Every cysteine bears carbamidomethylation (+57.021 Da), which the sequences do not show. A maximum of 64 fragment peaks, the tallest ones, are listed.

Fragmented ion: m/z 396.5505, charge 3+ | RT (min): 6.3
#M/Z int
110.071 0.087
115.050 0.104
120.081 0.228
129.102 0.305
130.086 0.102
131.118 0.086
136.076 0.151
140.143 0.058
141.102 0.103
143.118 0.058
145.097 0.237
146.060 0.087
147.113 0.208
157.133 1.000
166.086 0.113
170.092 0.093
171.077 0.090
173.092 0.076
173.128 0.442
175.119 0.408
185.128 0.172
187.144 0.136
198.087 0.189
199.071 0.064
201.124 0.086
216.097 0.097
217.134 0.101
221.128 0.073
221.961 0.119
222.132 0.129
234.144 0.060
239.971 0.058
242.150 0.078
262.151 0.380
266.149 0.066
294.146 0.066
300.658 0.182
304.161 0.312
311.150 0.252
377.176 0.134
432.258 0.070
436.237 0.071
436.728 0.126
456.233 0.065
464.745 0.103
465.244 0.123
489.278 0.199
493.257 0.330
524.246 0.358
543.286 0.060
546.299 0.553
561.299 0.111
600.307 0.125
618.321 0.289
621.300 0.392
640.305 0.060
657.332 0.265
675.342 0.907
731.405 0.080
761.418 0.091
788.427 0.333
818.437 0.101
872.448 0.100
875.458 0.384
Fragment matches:
175.119: y1 +R
304.161: y2 +E
546.299: y3 +K(+114.04)
675.342: y4 +E
788.427: y5 +I
875.458: y6 +S
185.128: b2 +AL
657.332: y4-H2O
493.257: y7-H2O(2+)
157.133: a2
Assignment: ALQSIEK(+114.04)ER
Estimated probability: 99%
Alternative assignments: none
Monoisotopic mass: 1186.6306 Da
Bonds covered: 7 of 8
Source protein: Transmembrane protein 205 (Tmem205, Q91XE8)
Taxon: Mus musculus
Measured neutral mass: 1186.630 Da
Order taken from the database: A1-L2

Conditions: The origin of the sample is Mus musculus. Recorded for this sample: material: liver tissue; health: tumour-adjacent tissue. The proteins had been digested by trypsin. The mass spectrometer used was Orbitrap Fusion, with HCD as the fragmentation method.